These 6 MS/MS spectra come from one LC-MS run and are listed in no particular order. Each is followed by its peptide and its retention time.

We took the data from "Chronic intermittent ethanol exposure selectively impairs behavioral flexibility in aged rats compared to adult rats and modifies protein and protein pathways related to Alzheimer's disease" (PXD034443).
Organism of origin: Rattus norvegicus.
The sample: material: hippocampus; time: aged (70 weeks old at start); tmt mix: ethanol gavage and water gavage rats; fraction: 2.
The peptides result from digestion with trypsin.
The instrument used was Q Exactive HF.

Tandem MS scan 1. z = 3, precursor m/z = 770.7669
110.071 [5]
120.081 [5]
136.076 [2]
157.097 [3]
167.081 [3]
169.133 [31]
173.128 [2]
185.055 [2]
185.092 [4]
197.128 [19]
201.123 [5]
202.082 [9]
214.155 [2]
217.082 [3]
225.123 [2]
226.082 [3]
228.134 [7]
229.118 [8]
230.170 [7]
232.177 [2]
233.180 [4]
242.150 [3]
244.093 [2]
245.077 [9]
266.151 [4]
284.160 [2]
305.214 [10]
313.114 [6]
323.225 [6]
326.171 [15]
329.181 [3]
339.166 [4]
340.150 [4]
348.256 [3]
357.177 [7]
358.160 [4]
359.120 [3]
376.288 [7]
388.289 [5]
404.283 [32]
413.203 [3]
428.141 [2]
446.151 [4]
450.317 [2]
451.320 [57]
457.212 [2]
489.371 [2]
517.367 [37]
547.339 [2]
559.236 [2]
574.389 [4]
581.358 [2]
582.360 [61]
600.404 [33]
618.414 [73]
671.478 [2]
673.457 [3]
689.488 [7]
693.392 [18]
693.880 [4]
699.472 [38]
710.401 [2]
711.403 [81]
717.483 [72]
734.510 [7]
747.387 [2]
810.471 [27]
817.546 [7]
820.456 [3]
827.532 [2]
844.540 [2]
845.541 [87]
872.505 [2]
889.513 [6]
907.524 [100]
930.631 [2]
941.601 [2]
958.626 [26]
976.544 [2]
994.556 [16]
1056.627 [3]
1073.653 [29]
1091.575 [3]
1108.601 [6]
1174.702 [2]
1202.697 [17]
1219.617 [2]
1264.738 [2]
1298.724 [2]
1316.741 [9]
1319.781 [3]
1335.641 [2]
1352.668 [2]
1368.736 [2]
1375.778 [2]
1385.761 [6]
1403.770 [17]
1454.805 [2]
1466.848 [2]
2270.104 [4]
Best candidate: (tmtpro)-VITVQLDENSPVEMK(tmtpro)
Match probability: 0.99
Next best: none
Annotation: 907.524: y5, 845.541: b5, 711.403: y3, 618.414: b3, 717.483: b4, 582.360: y2, 451.320: y1, 699.472: b4-H2O, 517.367: b2, 600.404: b3-H2O, 404.283: b1, 169.133: int(PV-CO), 1073.653: b7, 810.471: y4, 958.626: b6, 197.128: int(PV), 693.392: y3-H2O, 1403.770: b10, 1202.697: b8, 994.556: y6, 326.171: int(PVE), 305.214: whole tag, 1316.741: b9, 202.082: int(NS), 245.077: int(DE), 229.118: int(LD), 376.288: a1, 357.177: int(QLD), 817.546: a5, 228.134: int(VQ), 689.488: a4, 1108.601: y7, 889.513: y5-H2O, 1385.761: b10-H2O, 201.123: int(TV), 266.151: int(SPV-H2O), 446.151: int(DENS), 340.150: int(LDE-H2O), 185.092: int(SP), 358.160: int(LDE), 157.097: int(SP-CO), 1091.575: y7-NH3, 359.120: int(DEN), 226.082: int(EN-H2O), 167.081: int(SP-H2O), 413.203: int(SPVE), 329.181: int(TVQ), 242.150: int(QL), 1056.627: b7-NH3, 217.082: int(DE-CO), 244.093: int(EN), 284.160: int(SPV), 1174.702: a8, 930.631: a6, 1335.641: y9-NH3, 827.532: b5-H2O, 1375.778: a10, 489.371: a2, 941.601: b6-NH3, 1352.668: y9, 214.155: int(QL-CO), 173.128: int(TV-CO), 1298.724: b9-H2O, 976.544: y6-H2O, 457.212: int(PVEM)
Retention time: 82.0 min

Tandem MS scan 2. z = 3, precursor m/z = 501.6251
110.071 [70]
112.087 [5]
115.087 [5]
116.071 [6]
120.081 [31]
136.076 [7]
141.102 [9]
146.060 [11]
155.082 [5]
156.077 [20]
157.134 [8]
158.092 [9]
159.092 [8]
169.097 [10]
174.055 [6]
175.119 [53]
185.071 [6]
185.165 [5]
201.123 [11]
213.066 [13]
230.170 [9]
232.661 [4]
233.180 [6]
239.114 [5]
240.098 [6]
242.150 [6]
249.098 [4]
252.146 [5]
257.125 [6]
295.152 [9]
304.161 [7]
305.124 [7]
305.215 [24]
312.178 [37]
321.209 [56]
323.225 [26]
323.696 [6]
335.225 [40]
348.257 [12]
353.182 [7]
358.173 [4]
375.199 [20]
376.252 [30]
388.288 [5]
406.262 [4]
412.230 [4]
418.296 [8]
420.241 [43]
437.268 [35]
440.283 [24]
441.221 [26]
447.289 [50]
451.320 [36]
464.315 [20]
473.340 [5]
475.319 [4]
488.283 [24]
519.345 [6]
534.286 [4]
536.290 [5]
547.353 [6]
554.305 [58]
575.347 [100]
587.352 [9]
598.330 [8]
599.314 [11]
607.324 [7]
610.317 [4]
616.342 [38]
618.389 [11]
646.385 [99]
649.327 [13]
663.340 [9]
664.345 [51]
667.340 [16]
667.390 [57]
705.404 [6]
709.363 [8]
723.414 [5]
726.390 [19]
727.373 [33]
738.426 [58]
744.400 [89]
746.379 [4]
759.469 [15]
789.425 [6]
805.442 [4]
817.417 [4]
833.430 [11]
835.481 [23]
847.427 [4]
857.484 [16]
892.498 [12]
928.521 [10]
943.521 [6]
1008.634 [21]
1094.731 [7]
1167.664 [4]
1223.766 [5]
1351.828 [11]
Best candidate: (tmtpro)-AAQAIQQLAER
Match probability: 0.99
Next best: none
Annotation: 575.347: b3, 646.385: b4, 744.400: y6, 175.119: y1, 447.289: b2, 420.241: y7-H2O²⁺, 616.342: y5, 727.373: y6-NH3, 376.252: b1, 488.283: y4, 305.215: whole tag, 375.199: y3, 726.390: y6-H2O, 857.484: y7, 759.469: b5, 348.257: a1, 618.389: a4, 599.314: y5-NH3, 928.521: y8, 158.092: y1-NH3, 598.330: y5-H2O, 304.161: y2, 547.353: a3, 112.087: imm. R-NH3, 358.173: y3-NH3
Retention time: 59.4 min

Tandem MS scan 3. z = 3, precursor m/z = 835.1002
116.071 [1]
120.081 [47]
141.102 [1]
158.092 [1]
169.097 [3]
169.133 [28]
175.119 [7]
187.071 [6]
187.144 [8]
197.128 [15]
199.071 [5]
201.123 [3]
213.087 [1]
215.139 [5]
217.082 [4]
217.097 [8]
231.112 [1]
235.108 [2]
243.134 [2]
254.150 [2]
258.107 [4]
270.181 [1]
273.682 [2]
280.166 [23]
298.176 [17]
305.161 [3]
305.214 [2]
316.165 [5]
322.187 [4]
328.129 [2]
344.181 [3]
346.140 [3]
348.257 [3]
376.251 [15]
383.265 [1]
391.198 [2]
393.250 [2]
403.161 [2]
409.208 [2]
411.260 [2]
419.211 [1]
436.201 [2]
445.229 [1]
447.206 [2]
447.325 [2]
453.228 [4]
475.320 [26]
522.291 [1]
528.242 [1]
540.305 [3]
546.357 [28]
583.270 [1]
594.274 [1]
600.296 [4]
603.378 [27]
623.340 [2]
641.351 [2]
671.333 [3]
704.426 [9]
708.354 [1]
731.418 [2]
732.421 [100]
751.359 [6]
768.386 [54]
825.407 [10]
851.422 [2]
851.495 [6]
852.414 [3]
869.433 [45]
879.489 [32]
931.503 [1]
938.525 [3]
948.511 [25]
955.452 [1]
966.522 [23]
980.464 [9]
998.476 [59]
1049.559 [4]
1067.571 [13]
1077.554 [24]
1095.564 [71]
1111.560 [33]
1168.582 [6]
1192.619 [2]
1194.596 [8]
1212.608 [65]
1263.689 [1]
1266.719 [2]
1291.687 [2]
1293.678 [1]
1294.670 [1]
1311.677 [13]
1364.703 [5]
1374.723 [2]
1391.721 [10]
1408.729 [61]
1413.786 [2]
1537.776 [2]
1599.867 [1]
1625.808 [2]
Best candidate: (tmtpro)-AVAGEFSEPVTLETPAFMFR
Match probability: 0.99
Next best: none
Annotation: 732.421: b5, 1095.564: b8, 1212.608: y10, 1408.729: y12, 998.476: y8, 768.386: y6, 120.081: imm. F, 869.433: y7, 1111.560: y9, 879.489: b6, 169.133: int(PV-CO), 546.357: b3, 603.378: b4, 475.320: b2, 948.511: b7-H2O, 1077.554: b8-H2O, 966.522: b7, 280.166: int(PVT-H2O), 298.176: int(PVT), 376.251: b1, 197.128: int(PV), 1311.677: y11, 1067.571: a8, 980.464: y8-H2O, 704.426: a5, 187.144: int(TL-CO), 217.097: int(FS-H2O), 1194.596: y10-H2O, 175.119: y1, 751.359: y6-NH3, 187.071: int(GE), 851.495: a6, 215.139: int(TL), 199.071: int(SE-H2O), 316.165: int(PAF), 453.228: y3, 600.296: y4, 258.107: int(AGE), 217.082: int(SE), 322.187: y2, 671.333: y5, 938.525: a7, 344.181: int(TLE), 169.097: int(PA), 540.305: int(PVTLE), 305.161: y2-NH3, 201.123: int(VT), 852.414: y7-NH3, 348.257: a1, 1291.687: b10, 447.325: a2, 1537.776: y13, 411.260: int(PVTL), 305.214: whole tag, 436.201: y3-NH3, 1374.723: b11-H2O, 235.108: int(FS), 447.206: int(PAFM), 641.351: int(PVTLET), 1192.619: b9, 243.134: int(LE), 851.422: y7-H2O, 583.270: y4-NH3, 594.274: int(PAFMF), 445.229: int(TLET), 141.102: int(PA-CO), 1263.689: a10, 158.092: y1-NH3
Retention time: 96.6 min

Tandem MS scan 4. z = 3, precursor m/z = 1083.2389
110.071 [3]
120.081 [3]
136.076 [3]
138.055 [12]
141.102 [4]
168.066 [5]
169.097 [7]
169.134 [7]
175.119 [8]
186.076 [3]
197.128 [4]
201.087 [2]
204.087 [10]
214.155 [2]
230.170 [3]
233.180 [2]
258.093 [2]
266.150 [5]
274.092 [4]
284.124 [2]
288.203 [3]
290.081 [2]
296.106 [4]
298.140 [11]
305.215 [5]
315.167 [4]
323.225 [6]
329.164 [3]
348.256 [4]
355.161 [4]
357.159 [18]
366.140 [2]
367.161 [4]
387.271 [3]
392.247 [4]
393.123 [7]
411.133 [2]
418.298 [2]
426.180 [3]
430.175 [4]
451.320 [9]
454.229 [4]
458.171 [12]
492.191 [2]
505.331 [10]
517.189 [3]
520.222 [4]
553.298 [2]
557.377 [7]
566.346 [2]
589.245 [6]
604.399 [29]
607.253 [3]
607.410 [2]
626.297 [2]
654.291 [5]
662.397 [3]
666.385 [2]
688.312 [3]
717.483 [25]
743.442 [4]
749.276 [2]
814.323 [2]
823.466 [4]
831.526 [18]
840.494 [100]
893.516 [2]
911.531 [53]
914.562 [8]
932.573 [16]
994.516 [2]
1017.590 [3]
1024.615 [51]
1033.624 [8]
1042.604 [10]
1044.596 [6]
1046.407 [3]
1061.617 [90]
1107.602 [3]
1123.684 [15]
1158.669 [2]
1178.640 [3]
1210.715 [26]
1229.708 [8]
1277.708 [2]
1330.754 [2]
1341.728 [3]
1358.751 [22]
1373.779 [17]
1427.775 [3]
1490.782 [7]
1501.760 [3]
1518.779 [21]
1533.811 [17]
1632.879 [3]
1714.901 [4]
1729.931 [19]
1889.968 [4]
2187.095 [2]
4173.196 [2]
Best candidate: (tmtpro)-SLVLNTEPAEC(cam)PVC(cam)YSVLAPGEAVVLR
Match probability: 0.99
Next best: none
Annotation: 840.494: y8, 1061.617: b7, 911.531: y9, 1024.615: y10, 604.399: b3, 1210.715: y12, 717.483: b4, 1358.751: b10, 1518.779: b11, 1729.931: y16, 357.159: int(C(cam)PV), 831.526: b5, 1373.779: y13, 1533.811: y14, 932.573: b6, 1123.684: y11, 458.171: int(PAEC(cam)), 298.140: int(EPA), 505.331: b2, 1033.624: a7, 914.562: b6-H2O, 175.119: y1, 1229.708: b9, 169.097: int(PA), 169.134: int(PV-CO), 393.123: int(C(cam)YS-H2O), 1490.782: a11, 557.377: y5, 1044.596: b7-NH3, 654.291: int(PAEC(cam)PV), 305.215: whole tag, 197.128: int(PV), 823.466: y8-NH3, 1889.968: y17, 1714.901: b13, 392.247: b1, 520.222: int(PVC(cam)Y), 355.161: int(APGE), 454.229: int(PGEAV), 141.102: int(PA-CO), 743.442: y7, 136.076: imm. Y, 1632.879: y15, 1501.760: b11-NH3, 288.203: y2, 1341.728: b10-NH3, 607.253: int(PVC(cam)YS), 517.189: int(C(cam)PVC(cam)), 387.271: y3, 411.133: int(C(cam)YS), 290.081: int(EC(cam)), 893.516: y9-H2O, 553.298: int(PGEAVV), 284.124: int(PGE), 2187.095: y20, 258.093: int(C(cam)P), 201.087: int(AE), 1158.669: b8, 1330.754: a10
Retention time: 95.6 min

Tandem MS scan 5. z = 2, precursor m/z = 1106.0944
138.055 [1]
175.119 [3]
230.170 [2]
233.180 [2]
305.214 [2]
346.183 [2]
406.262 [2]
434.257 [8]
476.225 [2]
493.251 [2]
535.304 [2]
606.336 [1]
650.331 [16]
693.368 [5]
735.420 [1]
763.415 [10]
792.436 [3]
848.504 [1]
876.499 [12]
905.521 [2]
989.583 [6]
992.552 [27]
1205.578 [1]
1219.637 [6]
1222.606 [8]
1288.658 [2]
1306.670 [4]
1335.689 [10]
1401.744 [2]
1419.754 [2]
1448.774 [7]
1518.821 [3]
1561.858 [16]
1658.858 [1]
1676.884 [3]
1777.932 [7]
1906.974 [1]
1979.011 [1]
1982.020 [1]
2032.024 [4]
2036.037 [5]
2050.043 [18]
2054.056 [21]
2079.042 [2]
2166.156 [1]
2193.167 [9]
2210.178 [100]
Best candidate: (tmtpro)-ETDLLLDDSLVSLFGNR
Match probability: 0.99
Next best: none
Annotation: 992.552: y9, 650.331: b3, 1561.858: y14, 876.499: b5, 1335.689: y12, 763.415: b4, 434.257: b1, 1222.606: y11, 1448.774: y13, 1777.932: y16, 1219.637: b8, 989.583: b6, 693.368: y6, 1306.670: b9, 175.119: y1, 1676.884: y15, 1518.821: b11, 792.436: y7, 493.251: y4, 1288.658: b9-H2O, 1419.754: b10, 1401.744: b10-H2O, 535.304: b2, 346.183: y3, 476.225: y4-NH3, 905.521: y8, 305.214: whole tag, 406.262: a1, 606.336: y5, 848.504: a5, 735.420: a4, 1205.578: y11-NH3
Retention time: 104.0 min

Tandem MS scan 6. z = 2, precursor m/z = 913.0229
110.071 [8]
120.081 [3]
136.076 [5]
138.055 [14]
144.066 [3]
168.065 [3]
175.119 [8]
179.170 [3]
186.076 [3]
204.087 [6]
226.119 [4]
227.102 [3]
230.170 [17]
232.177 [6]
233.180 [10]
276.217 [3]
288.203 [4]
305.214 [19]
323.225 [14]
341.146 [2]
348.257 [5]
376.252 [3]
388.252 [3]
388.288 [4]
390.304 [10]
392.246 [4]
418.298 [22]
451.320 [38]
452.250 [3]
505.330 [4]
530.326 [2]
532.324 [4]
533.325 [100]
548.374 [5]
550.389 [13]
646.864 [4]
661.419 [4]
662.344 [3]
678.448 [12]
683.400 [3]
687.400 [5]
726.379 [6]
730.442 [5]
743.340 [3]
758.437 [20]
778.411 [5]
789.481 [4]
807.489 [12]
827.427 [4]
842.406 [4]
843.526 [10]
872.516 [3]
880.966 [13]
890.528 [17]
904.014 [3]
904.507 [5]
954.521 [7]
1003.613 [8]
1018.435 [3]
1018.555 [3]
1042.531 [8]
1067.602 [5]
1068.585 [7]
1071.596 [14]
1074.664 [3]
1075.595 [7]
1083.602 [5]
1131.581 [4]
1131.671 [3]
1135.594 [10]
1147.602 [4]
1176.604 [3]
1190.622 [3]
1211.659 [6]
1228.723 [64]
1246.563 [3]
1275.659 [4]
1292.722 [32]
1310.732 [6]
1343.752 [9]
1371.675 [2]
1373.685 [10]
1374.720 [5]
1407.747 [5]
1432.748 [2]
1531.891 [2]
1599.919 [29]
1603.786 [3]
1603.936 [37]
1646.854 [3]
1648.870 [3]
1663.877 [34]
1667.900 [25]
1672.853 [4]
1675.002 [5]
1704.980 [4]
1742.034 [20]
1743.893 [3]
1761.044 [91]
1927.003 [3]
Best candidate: (tmtpro)-LDPGAIM(ox)EQVK(tmtpro)
Match probability: 0.99
Next best: none
Annotation: 533.325: b2, 1228.723: y9-CH4SO, 451.320: y1, 1292.722: y9, 418.298: b1, 758.437: b5, 305.214: whole tag, 890.528: y5-CH4SO, 550.389: y2, 678.448: y3, 807.489: y4, 390.304: a1, 1343.752: y10-CH4SO, 1003.613: y6-CH4SO, 954.521: y5, 1211.659: b9-CH4SO, 1310.732: b10-CH4SO, 1407.747: y10, 730.442: a5, 904.507: parent-NH3²⁺, 687.400: b4, 1067.602: y6, 1083.602: b8-CH4SO, 1374.720: b10, 226.119: int(PGA), 1275.659: b9, 1147.602: b8, 505.330: a2, 661.419: y3-NH3, 789.481: y4-H2O, 646.864: y9²⁺, 1018.555: b7, 904.014: parent-H2O²⁺, 1131.671: y8-CH4SO, 341.146: int(DPGA)
Retention time: 66.1 min